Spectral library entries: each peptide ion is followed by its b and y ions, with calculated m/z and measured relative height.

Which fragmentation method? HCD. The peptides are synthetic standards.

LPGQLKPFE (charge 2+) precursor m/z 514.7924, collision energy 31
1) 148.060|70 = y1
2) 211.144|60 = b2
3) 295.129|50 = y2
4) 392.182|220 = y3
5) 396.224|130 = b4
6) 441.266|30 = b8++
7) 458.250|1000 = y8++
8) 520.277|100 = y4
9) 633.361|80 = y5
10) 637.403|30 = b6
11) 761.419|50 = y6
12) 818.441|360 = y7
13) 915.493|120 = y8

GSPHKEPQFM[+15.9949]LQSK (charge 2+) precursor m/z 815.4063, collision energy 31
1) 147.113|103 = y1
2) 234.145|359 = y2
3) 242.114|90 = b3
4) 362.203|167 = y3
5) 379.172|500 = b4
6) 475.287|179 = y4
7) 507.267|526 = b5
8) 578.266|77 = b10++
9) 634.808|141 = b11++
10) 636.310|833 = b6
11) 694.853|179 = y11++
12) 742.354|90 = b13++
13) 743.380|936 = y12++
14) 769.391|205 = y6
15) 994.503|1000 = y8
16) 1008.490|115 = b9
17) 1123.545|500 = y9
18) 1251.640|513 = y10
19) 1388.699|154 = y11
20) 1396.668|90 = b12

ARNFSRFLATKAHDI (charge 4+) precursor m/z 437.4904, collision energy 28
1) 132.102|225 = y1
2) 247.129|157 = y2
3) 292.164|45 = y5++
4) 342.687|56 = y6++
5) 366.699|90 = b6++
6) 384.188|67 = y3
7) 440.233|112 = b7++
8) 455.225|191 = y4
9) 496.775|281 = b8++
10) 500.944|910 = b13+++
11) 507.272|67 = y13+++
12) 532.293|393 = b9++
13) 539.287|1000 = b14+++
14) 582.817|214 = b10++
15) 583.320|225 = y5
16) 646.865|67 = b11++
17) 682.383|45 = b12++
18) 684.367|79 = y6
19) 703.383|45 = y12++
20) 760.404|79 = y13++

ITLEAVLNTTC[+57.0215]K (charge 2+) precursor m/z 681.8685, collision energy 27
1) 147.113|90 = y1
2) 215.139|660 = b2
3) 307.143|140 = y2
4) 328.223|50 = b3
5) 408.191|130 = y3
6) 453.739|10 = y8++
7) 457.266|190 = b4
8) 509.239|170 = y4
9) 518.261|20 = y9++
10) 528.303|160 = b5
11) 574.803|140 = y10++
12) 623.282|540 = y5
13) 625.326|40 = y11++
14) 627.371|170 = b6
15) 736.366|950 = y6
16) 740.455|30 = b7
17) 835.434|690 = y7
18) 854.498|20 = b8
19) 906.471|1000 = y8
20) 955.546|20 = b9
21) 1035.514|800 = y9
22) 1148.598|680 = y10
23) 1249.646|200 = y11

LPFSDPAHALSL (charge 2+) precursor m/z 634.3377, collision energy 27
1) 132.102|31 = y1
2) 211.144|169 = b2
3) 219.134|154 = y2
4) 332.218|31 = y3
5) 358.213|62 = b3
6) 403.255|15 = y4
7) 433.214|169 = b8++
8) 445.245|31 = b4
9) 468.732|708 = b9++
10) 525.274|354 = b10++
11) 529.269|46 = y10++
12) 540.314|46 = y5
13) 560.271|231 = b5
14) 568.790|369 = b11++
15) 577.796|1000 = y11++
16) 611.351|15 = y6
17) 708.404|261 = y7
18) 728.361|46 = b7
19) 823.431|62 = y8
20) 865.420|62 = b8
21) 910.463|185 = y9
22) 936.457|108 = b9
23) 1049.542|77 = b10
24) 1057.531|261 = y10
25) 1136.573|15 = b11
26) 1154.584|77 = y11

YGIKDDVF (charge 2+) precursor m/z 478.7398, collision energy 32
1) 166.086|1000 = y1
2) 221.092|90 = b2
3) 265.155|20 = y2
4) 289.153|10 = b5++
5) 334.176|30 = b3
6) 346.666|80 = b6++
7) 462.271|20 = b4
8) 577.298|60 = b5
9) 623.304|90 = y5
10) 692.325|510 = b6
11) 736.388|40 = y6
12) 791.393|280 = b7
13) 793.409|110 = y7